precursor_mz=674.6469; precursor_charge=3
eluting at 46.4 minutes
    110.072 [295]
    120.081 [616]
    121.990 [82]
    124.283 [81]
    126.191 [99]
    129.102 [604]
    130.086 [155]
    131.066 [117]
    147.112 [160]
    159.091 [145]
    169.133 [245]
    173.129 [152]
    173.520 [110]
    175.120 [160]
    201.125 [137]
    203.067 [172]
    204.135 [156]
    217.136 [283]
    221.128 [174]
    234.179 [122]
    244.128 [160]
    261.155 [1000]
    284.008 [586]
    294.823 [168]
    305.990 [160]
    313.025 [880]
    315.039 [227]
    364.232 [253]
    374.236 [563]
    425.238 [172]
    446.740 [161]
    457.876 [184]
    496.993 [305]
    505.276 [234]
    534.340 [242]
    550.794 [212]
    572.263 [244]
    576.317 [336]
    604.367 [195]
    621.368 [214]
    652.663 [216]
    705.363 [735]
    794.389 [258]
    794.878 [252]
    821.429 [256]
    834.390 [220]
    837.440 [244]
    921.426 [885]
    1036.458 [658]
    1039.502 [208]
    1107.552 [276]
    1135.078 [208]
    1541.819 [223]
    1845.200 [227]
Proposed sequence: LIHGLSMSM[+15.9949]DSEEAMINK
Confidence in the match: likely
Other candidates: LIHGLSM[+15.9949]SMDSEEAMINK (unlikely)
Localization is not certain.
Protein: Cullin-2 (CUL2, Q13617); Position in protein: 443-460; Organism: Homo sapiens
Annotated peaks for the first candidate:
ion	m/z
y2	261.155
y8	921.426
y6	705.363
y9	1036.458
y1-H2O	129.102
y3	374.236
y5	576.317
imm. H	110.072
b8-H2O	821.429
b3	364.232
b5	534.340
y4	505.276
y7	834.390
b6	621.368
int. DS	203.067
y1	147.112
y2-NH3	244.128
y1-NH3	130.086

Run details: Sample source (organism): Homo sapiens. For digestion, trypsin was used. Fragmentation by HCD.